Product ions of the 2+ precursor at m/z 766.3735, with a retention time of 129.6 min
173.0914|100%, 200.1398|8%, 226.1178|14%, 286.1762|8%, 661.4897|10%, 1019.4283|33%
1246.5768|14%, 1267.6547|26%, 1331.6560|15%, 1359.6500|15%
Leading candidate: ERM(+15.99)EELTGGLNLPG, low, 60%; else anything else, low, 40%
Measured neutral mass: 1530.732 Da
Interpreted peaks:
173.0914|100% y_2, 200.1398|8% ?, 226.1178|14% ?, 286.1762|8% y_3, 661.4897|10% ?, 1019.4283|33% b_9
1246.5768|14% b_11, 1267.6547|26% ?, 1331.6560|15% a_12, 1359.6500|15% b_12

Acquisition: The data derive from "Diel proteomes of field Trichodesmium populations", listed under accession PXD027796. The sample: organism: Trichodesmium; material: colonies of mixed morphology; setting: open ocean surface, subtropical Atlantic; extract: SDS protein extract, tryptic digest. Proteolysis was carried out with trypsin. Note that the instrument was Q Exactive HF.